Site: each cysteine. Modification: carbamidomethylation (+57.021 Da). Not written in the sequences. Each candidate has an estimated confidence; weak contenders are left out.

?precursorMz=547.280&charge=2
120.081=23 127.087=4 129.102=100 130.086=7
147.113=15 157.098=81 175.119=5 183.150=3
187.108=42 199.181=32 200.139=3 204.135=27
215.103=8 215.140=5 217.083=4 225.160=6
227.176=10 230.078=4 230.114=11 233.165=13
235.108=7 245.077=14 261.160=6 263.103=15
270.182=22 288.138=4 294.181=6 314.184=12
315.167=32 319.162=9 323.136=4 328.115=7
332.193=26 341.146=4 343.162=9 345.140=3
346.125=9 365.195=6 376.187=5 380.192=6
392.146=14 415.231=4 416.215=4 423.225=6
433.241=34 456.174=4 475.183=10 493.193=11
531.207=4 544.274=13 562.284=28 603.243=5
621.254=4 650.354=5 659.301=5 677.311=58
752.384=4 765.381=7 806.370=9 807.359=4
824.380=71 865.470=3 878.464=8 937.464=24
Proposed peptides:
1. (carb)-LLFDETQGK, probability 0.99
Chemical formula: C48H76N12O17 | Monoisotopic mass: 1092.5451 Da | Matched intensity: 80% | Bond coverage: 8 of 8
Labelled peaks: 147.113 = y1 +K | 204.135 = y2 +G | 332.193 = y3 +Q | 433.241 = y4 +T | 562.284 = y5 +E | 677.311 = y6 +D | 824.380 = y7 +F | 937.464 = y8 +L | 157.098 = b1 +(carb)-L | 270.182 = b2 +L | 130.086 = y1-NH3 | 187.108 = y2-NH3 | 314.184 = y3-H2O | 315.167 = y3-NH3 | 415.231 = y4-H2O | 416.215 = y4-NH3 | 544.274 = y5-H2O | 659.301 = y6-H2O | 806.370 = y7-H2O | 807.359 = y7-NH3 | 129.102 = a1 | 217.083 = internal-DE-CO | 230.114 = internal-TQ | 233.165 = internal-LF-CO | 235.108 = internal-FD-CO | 245.077 = internal-DE | 261.160 = internal-LF | 263.103 = internal-FD | 328.115 = internal-DET-H2O | 346.125 = internal-DET | 376.187 = internal-LFD | 392.146 = internal-FDE | 493.193 = internal-FDET | 120.081 = imm(F)

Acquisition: The sample analysed here came from Homo sapiens. Conditions of this sample: clinical group: histologically normal; time: adult; material: CD4+ T cells; extract: basic reversed-phase peptide fractionation; method: basic reversed-phase fractionation, LTQ Orbitrap Elite; fraction: 06. The protease here was trypsin. Fragmentation technique: HCD.